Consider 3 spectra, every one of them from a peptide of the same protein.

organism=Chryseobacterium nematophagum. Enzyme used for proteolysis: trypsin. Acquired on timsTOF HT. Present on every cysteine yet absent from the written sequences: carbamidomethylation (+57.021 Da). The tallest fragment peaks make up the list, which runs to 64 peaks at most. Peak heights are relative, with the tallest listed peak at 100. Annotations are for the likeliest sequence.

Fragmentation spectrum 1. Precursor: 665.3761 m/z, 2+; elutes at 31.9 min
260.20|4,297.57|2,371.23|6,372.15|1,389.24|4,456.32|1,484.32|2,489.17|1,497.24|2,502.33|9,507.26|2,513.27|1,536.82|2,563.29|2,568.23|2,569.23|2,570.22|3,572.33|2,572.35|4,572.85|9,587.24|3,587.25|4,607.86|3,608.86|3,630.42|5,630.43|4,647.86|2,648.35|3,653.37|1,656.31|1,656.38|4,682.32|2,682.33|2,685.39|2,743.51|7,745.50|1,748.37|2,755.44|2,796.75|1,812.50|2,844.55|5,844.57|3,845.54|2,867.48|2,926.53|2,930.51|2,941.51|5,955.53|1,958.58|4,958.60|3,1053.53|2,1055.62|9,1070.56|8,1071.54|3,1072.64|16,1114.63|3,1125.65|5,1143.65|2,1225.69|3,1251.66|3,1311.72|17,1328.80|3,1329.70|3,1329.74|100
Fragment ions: y2 at 260.20, y3 at 389.24, y4 at 502.33, y5 at 630.42, y6 at 743.51, y7 at 844.55, y8 at 958.58, y9 at 1072.64, y9²⁺ at 536.82, y10 at 1143.65, y10²⁺ at 572.33, y11²⁺ at 607.86, b4 at 372.15, b6 at 587.24, b9 at 941.51, b10 at 1070.56, y3-H2O at 371.23, y4-H2O at 484.32, y9-NH3 at 1055.62, y10-H2O at 1125.65, b6-H2O at 569.23, b6-NH3 at 570.22, b7-H2O at 682.32, b10-NH3 at 1053.53, precursor-H2O²⁺ at 656.38, precursor at 1329.74, int. TLKI at 456.32
Putative peptide: DAANNTLKIEIK
Certainty: high, 99%

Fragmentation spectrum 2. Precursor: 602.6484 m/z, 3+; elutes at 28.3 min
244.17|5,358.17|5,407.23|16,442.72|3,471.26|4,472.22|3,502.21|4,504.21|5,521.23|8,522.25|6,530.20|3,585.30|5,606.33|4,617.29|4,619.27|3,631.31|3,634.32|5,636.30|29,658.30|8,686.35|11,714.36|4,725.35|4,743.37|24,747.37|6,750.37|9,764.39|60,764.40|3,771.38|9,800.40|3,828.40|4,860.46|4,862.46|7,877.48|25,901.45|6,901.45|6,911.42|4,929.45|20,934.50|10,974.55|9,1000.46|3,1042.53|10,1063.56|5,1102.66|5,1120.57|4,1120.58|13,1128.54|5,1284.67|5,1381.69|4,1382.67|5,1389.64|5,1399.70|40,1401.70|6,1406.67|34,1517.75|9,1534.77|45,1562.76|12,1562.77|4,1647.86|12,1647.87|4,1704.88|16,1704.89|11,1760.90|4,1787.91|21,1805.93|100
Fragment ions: y2 at 244.17, y3 at 407.23, y5 at 636.30, y6 at 764.39, y7 at 877.48, y8 at 1063.56, y9 at 1120.58, y12 at 1406.67, y13 at 1534.77, y14 at 1647.86, y15 at 1704.88, b7 at 686.35, b8 at 743.37, b9 at 929.45, b10 at 1042.53, b12 at 1284.67, b13 at 1399.70, b14 at 1562.76, y5-NH3 at 619.27, y6-NH3 at 747.37, y7-NH3 at 860.46, y12-NH3 at 1389.64, y13-NH3 at 1517.75, b8-H2O at 725.35, b12-NH3²⁺ at 634.32, b13-H2O at 1381.69, b13-NH3 at 1382.67, a9 at 901.45, precursor at 1805.93, int. KND at 358.17, int. IKND at 471.26, int. DGWI at 472.22, int. KNDY at 521.23
Putative peptide: TGLKGNDGWIKNDYPK
Certainty: high, 99%

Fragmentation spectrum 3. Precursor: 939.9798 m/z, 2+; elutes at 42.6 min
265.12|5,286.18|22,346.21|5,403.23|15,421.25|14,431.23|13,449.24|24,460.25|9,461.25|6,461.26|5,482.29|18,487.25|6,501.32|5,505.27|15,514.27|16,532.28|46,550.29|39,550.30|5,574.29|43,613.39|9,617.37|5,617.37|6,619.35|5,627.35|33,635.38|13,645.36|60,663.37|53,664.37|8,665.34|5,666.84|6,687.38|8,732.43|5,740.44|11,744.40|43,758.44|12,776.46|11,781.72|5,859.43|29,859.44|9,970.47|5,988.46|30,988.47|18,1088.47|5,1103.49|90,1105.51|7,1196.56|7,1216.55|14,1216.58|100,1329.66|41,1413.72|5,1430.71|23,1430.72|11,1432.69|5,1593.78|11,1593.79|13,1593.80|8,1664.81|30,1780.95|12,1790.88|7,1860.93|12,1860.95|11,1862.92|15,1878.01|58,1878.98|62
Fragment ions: y4 at 346.21, y5 at 403.23, y6 at 460.25, y7 at 574.29, y8 at 687.38, y9 at 744.40, y10 at 859.43, y11 at 988.47, y12 at 1103.49, y13 at 1216.58, y14 at 1329.66, y14²⁺ at 665.34, y15 at 1430.71, y16 at 1593.78, y17 at 1664.81, b3 at 286.18, b4 at 449.24, b5 at 550.29, b6 at 663.37, b7 at 776.46, y11-H2O at 970.47, b4-H2O at 431.23, b5-H2O at 532.28, b6-H2O at 645.36, b7-H2O at 758.44, a4 at 421.25, a6 at 635.38, int. YT at 265.12
Putative peptide: TLAYTIIDEDGINGGGAAK
Certainty: high, 99%

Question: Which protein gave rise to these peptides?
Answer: Streptolysin O (D1632_04100, A0A3M7LEK3).

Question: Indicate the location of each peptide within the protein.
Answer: TGLKGNDGWIKNDYPK (230-245), TLAYTIIDEDGINGGGAAK (497-515), DAANNTLKIEIK (521-532).

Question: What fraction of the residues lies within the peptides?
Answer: 47 of its 534 residues (9%).